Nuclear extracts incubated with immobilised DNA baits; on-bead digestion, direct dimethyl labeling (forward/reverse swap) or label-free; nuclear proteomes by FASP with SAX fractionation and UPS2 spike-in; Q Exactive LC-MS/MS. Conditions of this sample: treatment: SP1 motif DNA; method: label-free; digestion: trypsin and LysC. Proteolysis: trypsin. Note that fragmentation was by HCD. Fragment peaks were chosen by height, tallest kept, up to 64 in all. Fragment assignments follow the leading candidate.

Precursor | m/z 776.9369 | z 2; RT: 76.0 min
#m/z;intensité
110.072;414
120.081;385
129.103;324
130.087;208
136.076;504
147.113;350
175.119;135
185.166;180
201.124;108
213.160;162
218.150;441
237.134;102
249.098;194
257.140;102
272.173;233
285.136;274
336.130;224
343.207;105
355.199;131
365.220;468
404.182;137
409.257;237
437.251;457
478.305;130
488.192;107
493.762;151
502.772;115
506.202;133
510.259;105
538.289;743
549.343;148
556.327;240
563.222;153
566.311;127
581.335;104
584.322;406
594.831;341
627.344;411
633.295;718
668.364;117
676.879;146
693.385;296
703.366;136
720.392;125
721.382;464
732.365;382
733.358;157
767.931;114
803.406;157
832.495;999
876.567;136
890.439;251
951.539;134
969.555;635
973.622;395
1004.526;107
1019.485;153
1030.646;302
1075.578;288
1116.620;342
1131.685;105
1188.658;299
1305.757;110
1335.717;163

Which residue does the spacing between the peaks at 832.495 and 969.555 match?
Between the peaks lies a gap of 137.060, matching histidine (H), for which the residue mass is 137.059.

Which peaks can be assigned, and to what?
147.113 [y1], 218.150 [y2], 365.220 [y3], 478.305 [y4], 549.343 [y5], 832.495 [y8], 969.555 [y9], 1116.620 [y10], 627.344 [y11^2], 676.879 [y12^2], 720.392 [y13^2], 201.124 [b2], 437.251 [b4], 584.322 [b5], 721.382 [b6], 1004.526 [b9], 502.772 [b9^2], 1075.578 [b10], 538.289 [b10^2], 1188.658 [b11], 594.831 [b11^2], 1335.717 [b12], 668.364 [b12^2], 129.103 [y1-H2O], 130.087 [y1-NH3], 951.539 [y9-H2O], 566.311 [b5-H2O], 703.366 [b6-H2O], 493.762 [b9-H2O^2], 409.257 [a4], 556.327 [a5], 693.385 [a6], 767.931 [parent-H2O^2], 237.134 [int VH], 257.140 [int HF-CO], 285.136 [int HF], 355.199 [int PSVA], 110.072 [immonium H], 120.081 [immonium F]

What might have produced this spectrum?
LSVHFHPSVALFAK (confidence 99%)

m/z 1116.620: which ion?
The m/z 1116.620 peak is y10, meaning the last 10 residues (FHPSVALFAK), charge 1+.